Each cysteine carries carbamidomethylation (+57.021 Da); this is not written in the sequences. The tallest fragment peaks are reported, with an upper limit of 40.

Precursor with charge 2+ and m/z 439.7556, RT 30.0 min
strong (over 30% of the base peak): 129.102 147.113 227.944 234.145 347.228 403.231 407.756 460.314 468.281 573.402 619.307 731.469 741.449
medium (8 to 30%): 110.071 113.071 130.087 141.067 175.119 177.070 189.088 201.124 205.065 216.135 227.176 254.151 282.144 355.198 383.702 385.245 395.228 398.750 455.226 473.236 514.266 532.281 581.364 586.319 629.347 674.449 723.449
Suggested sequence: M[+15.9949]GTLLISK (prob. 0.99)
Molecular formula: C38H71N9O12S
Share of listed intensity explained: 60%
Bonds covered: 7 of 7
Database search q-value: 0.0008
Measured neutral mass: 877.497 Da
Order not fixed by the main ion series: none
Assignments: 129.10 [y1-H2O], 130.09 [y1-NH3], 141.07 [b2-CH4SO], 147.11 [y1], 177.07 [a2], 205.07 [b2], 216.14 [y2-H2O], 234.15 [y2], 347.23 [y3], 355.20 [b4-CH4SO], 385.25 [internal-GTLL], 407.76 [parent-CH4SO++], 460.31 [y4], 468.28 [b5-CH4SO], 514.27 [b5-H2O], 532.28 [b5], 573.40 [y5], 581.36 [b6-CH4SO], 674.45 [y6], 731.47 [y7]

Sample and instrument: Organisms in this study: Mus musculus and Heterocephalus glaber. The sample: extract: in-gel tryptic digest. The protease here was trypsin. Which instrument and fragmentation? Orbitrap Exploris 480 and HCD.